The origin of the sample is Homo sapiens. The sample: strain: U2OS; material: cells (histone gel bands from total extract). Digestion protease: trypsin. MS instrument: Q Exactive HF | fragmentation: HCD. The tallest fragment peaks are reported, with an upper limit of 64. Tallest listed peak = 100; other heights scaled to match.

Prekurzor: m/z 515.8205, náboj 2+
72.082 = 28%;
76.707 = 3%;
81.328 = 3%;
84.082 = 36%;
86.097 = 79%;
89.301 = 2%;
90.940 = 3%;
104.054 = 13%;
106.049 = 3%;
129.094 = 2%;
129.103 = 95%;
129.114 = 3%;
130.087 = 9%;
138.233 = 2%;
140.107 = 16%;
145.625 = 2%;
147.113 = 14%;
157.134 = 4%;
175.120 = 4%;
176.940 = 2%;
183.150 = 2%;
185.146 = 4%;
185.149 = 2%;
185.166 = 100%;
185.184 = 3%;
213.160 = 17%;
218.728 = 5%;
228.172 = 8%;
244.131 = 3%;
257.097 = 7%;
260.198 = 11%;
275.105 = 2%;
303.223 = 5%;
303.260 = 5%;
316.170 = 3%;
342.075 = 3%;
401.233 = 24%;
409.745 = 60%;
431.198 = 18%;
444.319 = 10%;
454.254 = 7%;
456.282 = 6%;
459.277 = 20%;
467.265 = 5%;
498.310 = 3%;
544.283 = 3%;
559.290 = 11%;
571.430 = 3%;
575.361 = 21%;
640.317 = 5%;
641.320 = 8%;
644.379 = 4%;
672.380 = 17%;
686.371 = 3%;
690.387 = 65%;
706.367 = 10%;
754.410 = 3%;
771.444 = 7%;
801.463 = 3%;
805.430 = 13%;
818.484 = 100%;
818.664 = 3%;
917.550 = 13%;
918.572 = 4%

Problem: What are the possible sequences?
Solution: LVKDMK[+56.0262]IK
Conf.: 0.90

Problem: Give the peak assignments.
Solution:
72.082,imm(V)
84.082,imm(K-NH3)
86.097,imm(L/I)
104.054,imm(M)
129.103,y1-H2O
130.087,y1-NH3
147.113,y1
185.166,a2
213.160,b2
228.172,internal-VK
244.131,internal-KD
260.198,y2
316.170,internal-MK[+56.0262]
401.233,y6-NH3++
409.745,y6++
431.198,internal-DMK[+56.0262]
444.319,y3
456.282,b4
459.277,y7++
544.283,internal-DMK[+56.0262]I
559.290,internal-KDMK[+56.0262]
575.361,y4
672.380,y5-H2O
690.387,y5
771.444,b6
801.463,y6-NH3
818.484,y6
917.550,y7

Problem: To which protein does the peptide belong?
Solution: Small ribosomal subunit protein uS5 (RPS2, P15880), residues 69 to 76.

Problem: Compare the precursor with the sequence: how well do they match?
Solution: The calculated m/z is 515.8201, so the error is +0.8 ppm.